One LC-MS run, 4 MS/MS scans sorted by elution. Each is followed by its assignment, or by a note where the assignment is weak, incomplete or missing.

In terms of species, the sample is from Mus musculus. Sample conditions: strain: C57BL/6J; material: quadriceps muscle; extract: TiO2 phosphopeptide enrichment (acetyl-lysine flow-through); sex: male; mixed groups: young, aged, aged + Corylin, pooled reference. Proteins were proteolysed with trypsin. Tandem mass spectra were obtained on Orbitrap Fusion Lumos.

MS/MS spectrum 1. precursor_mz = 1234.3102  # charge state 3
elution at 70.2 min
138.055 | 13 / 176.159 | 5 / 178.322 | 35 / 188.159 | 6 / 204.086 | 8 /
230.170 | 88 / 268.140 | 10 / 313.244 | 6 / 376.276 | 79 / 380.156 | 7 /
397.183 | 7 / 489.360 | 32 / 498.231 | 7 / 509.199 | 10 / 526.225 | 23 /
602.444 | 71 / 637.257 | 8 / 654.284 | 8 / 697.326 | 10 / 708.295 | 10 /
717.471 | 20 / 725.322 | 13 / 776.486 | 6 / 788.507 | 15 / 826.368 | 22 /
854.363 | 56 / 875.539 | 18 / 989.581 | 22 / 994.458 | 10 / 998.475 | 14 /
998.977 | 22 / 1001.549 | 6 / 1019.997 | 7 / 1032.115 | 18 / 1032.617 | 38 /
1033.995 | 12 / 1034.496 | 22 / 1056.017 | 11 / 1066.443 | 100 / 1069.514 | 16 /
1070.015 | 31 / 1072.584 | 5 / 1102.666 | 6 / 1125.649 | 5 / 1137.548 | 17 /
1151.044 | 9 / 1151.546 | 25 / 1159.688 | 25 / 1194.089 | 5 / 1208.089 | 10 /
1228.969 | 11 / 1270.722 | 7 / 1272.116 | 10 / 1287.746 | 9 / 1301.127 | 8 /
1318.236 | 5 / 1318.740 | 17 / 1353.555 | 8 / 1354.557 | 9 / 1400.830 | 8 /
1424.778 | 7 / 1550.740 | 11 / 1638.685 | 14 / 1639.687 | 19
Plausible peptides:
  (tmt)-EEQAEPDGTEVADK(tmt)AAYLQGLNSADLLK(tmt) with a potassium ion in place of a proton (+37.956 Da); the site is not settled (90%)
Observed mass: 3699.909 Da
Annotated peaks:
138.055 | 13 <n/a> / 176.159 | 5 <n/a> / 178.322 | 35 <n/a> / 188.159 | 6 <n/a> / 204.086 | 8 <n/a> /
230.170 | 88 <cleaved tag> / 268.140 | 10 <n/a> / 313.244 | 6 <n/a> / 376.276 | 79 <y1> / 380.156 | 7 <n/a> /
397.183 | 7 <n/a> / 489.360 | 32 <y2> / 498.231 | 7 <n/a> / 509.199 | 10 <n/a> / 526.225 | 23 <n/a> /
602.444 | 71 <y3> / 637.257 | 8 <n/a> / 654.284 | 8 <n/a> / 697.326 | 10 <n/a> / 708.295 | 10 <n/a> /
717.471 | 20 <y4> / 725.322 | 13 <n/a> / 776.486 | 6 <n/a> / 788.507 | 15 <y5> / 826.368 | 22 <n/a> /
854.363 | 56 <n/a> / 875.539 | 18 <y6> / 989.581 | 22 <y7> / 994.458 | 10 <n/a> / 998.475 | 14 <b14^2+> /
998.977 | 22 <b14^2+ isotope> / 1001.549 | 6 <n/a> / 1019.997 | 7 <n/a> / 1032.115 | 18 <y15^2+> / 1032.617 | 38 <y15^2+ isotope> /
1033.995 | 12 <b15^2+> / 1034.496 | 22 <b15^2+ isotope> / 1056.017 | 11 <n/a> / 1066.443 | 100 <n/a> / 1069.514 | 16 <b16^2+> /
1070.015 | 31 <b16^2+ isotope> / 1072.584 | 5 <n/a> / 1102.666 | 6 <y8> / 1125.649 | 5 <n/a> / 1137.548 | 17 <n/a> /
1151.044 | 9 <b17^2+> / 1151.546 | 25 <n/a> / 1159.688 | 25 <y9> / 1194.089 | 5 <n/a> / 1208.089 | 10 <n/a> /
1228.969 | 11 <n/a> / 1270.722 | 7 <y10-NH3> / 1272.116 | 10 <n/a> / 1287.746 | 9 <y10> / 1301.127 | 8 <n/a> /
1318.236 | 5 <y21^2+> / 1318.740 | 17 <n/a> / 1353.555 | 8 <n/a> / 1354.557 | 9 <n/a> / 1400.830 | 8 <y11> /
1424.778 | 7 <n/a> / 1550.740 | 11 <n/a> / 1638.685 | 14 <b13> / 1639.687 | 19 <b13 isotope>

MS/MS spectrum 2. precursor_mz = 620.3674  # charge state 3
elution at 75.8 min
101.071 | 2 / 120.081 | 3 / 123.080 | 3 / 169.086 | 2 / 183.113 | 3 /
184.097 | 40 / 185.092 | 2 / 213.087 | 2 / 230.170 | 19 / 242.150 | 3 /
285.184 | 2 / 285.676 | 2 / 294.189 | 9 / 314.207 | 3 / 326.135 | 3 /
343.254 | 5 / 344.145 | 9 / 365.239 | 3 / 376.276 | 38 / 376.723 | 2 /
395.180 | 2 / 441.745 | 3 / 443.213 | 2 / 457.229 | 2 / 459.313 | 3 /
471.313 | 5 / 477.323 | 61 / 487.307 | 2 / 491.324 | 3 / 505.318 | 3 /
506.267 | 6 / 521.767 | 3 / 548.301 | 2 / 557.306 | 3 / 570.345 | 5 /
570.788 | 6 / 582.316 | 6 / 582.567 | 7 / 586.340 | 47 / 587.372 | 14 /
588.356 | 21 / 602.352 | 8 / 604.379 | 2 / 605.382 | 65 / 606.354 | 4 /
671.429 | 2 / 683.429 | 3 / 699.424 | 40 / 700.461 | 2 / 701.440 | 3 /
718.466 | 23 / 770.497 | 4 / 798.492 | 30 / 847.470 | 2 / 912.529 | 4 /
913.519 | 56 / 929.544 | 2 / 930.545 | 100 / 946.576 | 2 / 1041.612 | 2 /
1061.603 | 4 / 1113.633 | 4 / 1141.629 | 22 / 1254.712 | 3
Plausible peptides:
  (tmt)-LQDLVDK(succ)LQTK(tmt) (90%)
Precursor mass error: -0.7 ppm
Bonds covered: 10 of 10
Observed mass: 1858.080 Da
Annotated peaks:
101.071 | 2 <imm. Q> / 120.081 | 3 <n/a> / 123.080 | 3 <n/a> / 169.086 | 2 <n/a> / 183.113 | 3 <n/a> /
184.097 | 40 <n/a> / 185.092 | 2 <n/a> / 213.087 | 2 <n/a> / 230.170 | 19 <cleaved tag> / 242.150 | 3 <internal-LQ> /
285.184 | 2 <n/a> / 285.676 | 2 <n/a> / 294.189 | 9 <y3-H2O^2+> / 314.207 | 3 <n/a> / 326.135 | 3 <n/a> /
343.254 | 5 <b1> / 344.145 | 9 <internal-DK(succ)> / 365.239 | 3 <n/a> / 376.276 | 38 <y1> / 376.723 | 2 <n/a> /
395.180 | 2 <n/a> / 441.745 | 3 <n/a> / 443.213 | 2 <internal-VDK(succ)> / 457.229 | 2 <internal-DK(succ)L> / 459.313 | 3 <y2-H2O> /
471.313 | 5 <b2> / 477.323 | 61 <y2> / 487.307 | 2 <n/a> / 491.324 | 3 <n/a> / 505.318 | 3 <n/a> /
506.267 | 6 <n/a> / 521.767 | 3 <n/a> / 548.301 | 2 <n/a> / 557.306 | 3 <n/a> / 570.345 | 5 <n/a> /
570.788 | 6 <n/a> / 582.316 | 6 <n/a> / 582.567 | 7 <n/a> / 586.340 | 47 <b3> / 587.372 | 14 <y3-H2O> /
588.356 | 21 <y3-NH3> / 602.352 | 8 <n/a> / 604.379 | 2 <n/a> / 605.382 | 65 <y3> / 606.354 | 4 <n/a> /
671.429 | 2 <a4> / 683.429 | 3 <n/a> / 699.424 | 40 <b4> / 700.461 | 2 <y4-H2O> / 701.440 | 3 <y4-NH3> /
718.466 | 23 <y4> / 770.497 | 4 <a5> / 798.492 | 30 <b5> / 847.470 | 2 <n/a> / 912.529 | 4 <n/a> /
913.519 | 56 <b6> / 929.544 | 2 <y5-NH3> / 930.545 | 100 <n/a> / 946.576 | 2 <y5> / 1041.612 | 2 <n/a> /
1061.603 | 4 <y6> / 1113.633 | 4 <a7> / 1141.629 | 22 <b7> / 1254.712 | 3 <b8>

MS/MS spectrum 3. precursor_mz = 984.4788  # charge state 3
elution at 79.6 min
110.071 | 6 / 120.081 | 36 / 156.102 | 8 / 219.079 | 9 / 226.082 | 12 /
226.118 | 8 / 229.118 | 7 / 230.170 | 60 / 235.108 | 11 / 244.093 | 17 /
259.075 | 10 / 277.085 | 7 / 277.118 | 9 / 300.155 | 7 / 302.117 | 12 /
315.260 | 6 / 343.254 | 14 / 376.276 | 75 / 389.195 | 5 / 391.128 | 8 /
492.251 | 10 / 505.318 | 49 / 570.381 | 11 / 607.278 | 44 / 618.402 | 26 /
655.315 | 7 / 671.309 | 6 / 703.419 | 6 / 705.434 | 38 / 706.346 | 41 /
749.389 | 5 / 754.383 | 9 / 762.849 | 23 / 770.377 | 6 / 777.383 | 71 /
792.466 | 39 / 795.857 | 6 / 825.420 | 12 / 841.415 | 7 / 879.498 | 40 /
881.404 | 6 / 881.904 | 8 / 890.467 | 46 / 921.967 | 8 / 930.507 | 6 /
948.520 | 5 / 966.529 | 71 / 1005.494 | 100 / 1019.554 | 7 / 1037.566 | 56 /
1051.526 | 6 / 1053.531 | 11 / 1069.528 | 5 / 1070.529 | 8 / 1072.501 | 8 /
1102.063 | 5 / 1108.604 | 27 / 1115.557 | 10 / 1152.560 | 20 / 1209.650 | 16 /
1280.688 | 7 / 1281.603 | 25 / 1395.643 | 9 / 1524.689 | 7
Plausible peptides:
  (tmt)-LC(mmts)DVALDFENEM(ox)ATAASSSSLEK(tmt) (75%)
Observed mass: 2950.415 Da
Annotated peaks:
110.071 | 6 <n/a> / 120.081 | 36 <imm. F> / 156.102 | 8 <n/a> / 219.079 | 9 <internal-M(ox)A> / 226.082 | 12 <internal-EN-H2O> /
226.118 | 8 <n/a> / 229.118 | 7 <internal-LD> / 230.170 | 60 <cleaved tag> / 235.108 | 11 <n/a> / 244.093 | 17 <internal-EN> /
259.075 | 10 <internal-EM(ox)-H2O> / 277.085 | 7 <internal-EM(ox)> / 277.118 | 9 <internal-FE> / 300.155 | 7 <internal-ALD> / 302.117 | 12 <n/a> /
315.260 | 6 <a1> / 343.254 | 14 <b1> / 376.276 | 75 <y1> / 389.195 | 5 <n/a> / 391.128 | 8 <internal-NEM(ox)> /
492.251 | 10 <b2> / 505.318 | 49 <y2> / 570.381 | 11 <n/a> / 607.278 | 44 <b3> / 618.402 | 26 <y3> /
655.315 | 7 <n/a> / 671.309 | 6 <n/a> / 703.419 | 6 <n/a> / 705.434 | 38 <y4> / 706.346 | 41 <b4> /
749.389 | 5 <a5> / 754.383 | 9 <n/a> / 762.849 | 23 <n/a> / 770.377 | 6 <y13-NH3^2+> / 777.383 | 71 <b5> /
792.466 | 39 <y5> / 795.857 | 6 <n/a> / 825.420 | 12 <n/a> / 841.415 | 7 <n/a> / 879.498 | 40 <y6> /
881.404 | 6 <n/a> / 881.904 | 8 <n/a> / 890.467 | 46 <b6> / 921.967 | 8 <n/a> / 930.507 | 6 <n/a> /
948.520 | 5 <y7-H2O> / 966.529 | 71 <y7> / 1005.494 | 100 <b7> / 1019.554 | 7 <y8-H2O> / 1037.566 | 56 <y8> /
1051.526 | 6 <n/a> / 1053.531 | 11 <n/a> / 1069.528 | 5 <n/a> / 1070.529 | 8 <n/a> / 1072.501 | 8 <n/a> /
1102.063 | 5 <n/a> / 1108.604 | 27 <y9> / 1115.557 | 10 <n/a> / 1152.560 | 20 <b8> / 1209.650 | 16 <y10> /
1280.688 | 7 <y11> / 1281.603 | 25 <b9> / 1395.643 | 9 <b10> / 1524.689 | 7 <b11>

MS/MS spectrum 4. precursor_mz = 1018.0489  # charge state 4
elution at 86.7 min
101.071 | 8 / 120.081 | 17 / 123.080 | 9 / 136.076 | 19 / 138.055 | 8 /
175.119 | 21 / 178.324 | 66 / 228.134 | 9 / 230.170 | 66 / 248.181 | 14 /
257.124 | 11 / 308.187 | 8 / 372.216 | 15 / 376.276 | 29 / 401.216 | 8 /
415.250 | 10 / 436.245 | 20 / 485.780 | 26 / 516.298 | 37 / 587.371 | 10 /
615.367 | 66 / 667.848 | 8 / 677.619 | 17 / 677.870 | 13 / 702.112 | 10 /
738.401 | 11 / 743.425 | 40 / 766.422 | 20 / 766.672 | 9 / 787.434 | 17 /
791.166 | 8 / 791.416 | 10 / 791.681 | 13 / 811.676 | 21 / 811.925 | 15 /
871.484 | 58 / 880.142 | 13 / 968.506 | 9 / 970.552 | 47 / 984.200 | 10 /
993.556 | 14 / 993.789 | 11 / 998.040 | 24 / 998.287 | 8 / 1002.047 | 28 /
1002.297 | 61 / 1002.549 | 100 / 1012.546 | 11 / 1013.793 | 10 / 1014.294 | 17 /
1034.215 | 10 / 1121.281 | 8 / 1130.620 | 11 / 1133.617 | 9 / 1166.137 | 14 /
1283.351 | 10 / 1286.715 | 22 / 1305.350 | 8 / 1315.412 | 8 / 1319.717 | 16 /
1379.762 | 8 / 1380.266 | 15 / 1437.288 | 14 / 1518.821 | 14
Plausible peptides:
  (tmt)-GQTVQQVYNSVGALAK(tmt)SMYEK(tmt)MFLWM(ox)VTR (30%)
  (tmt)-GQTVQQVYNSVGALAK(tmt)SMYEK(tmt)MFLW(ox)MVTR (5%)
Localization is not certain.
Observed mass: 4068.166 Da
Annotated peaks for the first candidate:
101.071 | 8 <imm. Q> / 120.081 | 17 <imm. F> / 123.080 | 9 <n/a> / 136.076 | 19 <imm. Y> / 138.055 | 8 <n/a> /
175.119 | 21 <y1> / 178.324 | 66 <n/a> / 228.134 | 9 <internal-VGA> / 230.170 | 66 <cleaved tag> / 248.181 | 14 <n/a> /
257.124 | 11 <n/a> / 308.187 | 8 <n/a> / 372.216 | 15 <n/a> / 376.276 | 29 <n/a> / 401.216 | 8 <n/a> /
415.250 | 10 <b2> / 436.245 | 20 <n/a> / 485.780 | 26 <n/a> / 516.298 | 37 <b3> / 587.371 | 10 <a4> /
615.367 | 66 <b4> / 667.848 | 8 <n/a> / 677.619 | 17 <n/a> / 677.870 | 13 <n/a> / 702.112 | 10 <n/a> /
738.401 | 11 <n/a> / 743.425 | 40 <b5> / 766.422 | 20 <n/a> / 766.672 | 9 <n/a> / 787.434 | 17 <n/a> /
791.166 | 8 <n/a> / 791.416 | 10 <n/a> / 791.681 | 13 <n/a> / 811.676 | 21 <n/a> / 811.925 | 15 <n/a> /
871.484 | 58 <b6> / 880.142 | 13 <n/a> / 968.506 | 9 <y7> / 970.552 | 47 <b7> / 984.200 | 10 <n/a> /
993.556 | 14 <n/a> / 993.789 | 11 <n/a> / 998.040 | 24 <n/a> / 998.287 | 8 <n/a> / 1002.047 | 28 <parent-CH4SO^4+> /
1002.297 | 61 <parent-CH4SO^4+ isotope> / 1002.549 | 100 <parent-CH4SO^4+ 2nd isotope> / 1012.546 | 11 <n/a> / 1013.793 | 10 <parent-NH3^4+> / 1014.294 | 17 <n/a> /
1034.215 | 10 <n/a> / 1121.281 | 8 <b24^3+> / 1130.620 | 11 <n/a> / 1133.617 | 9 <b8> / 1166.137 | 14 <n/a> /
1283.351 | 10 <n/a> / 1286.715 | 22 <n/a> / 1305.350 | 8 <n/a> / 1315.412 | 8 <n/a> / 1319.717 | 16 <n/a> /
1379.762 | 8 <n/a> / 1380.266 | 15 <n/a> / 1437.288 | 14 <n/a> / 1518.821 | 14 <n/a>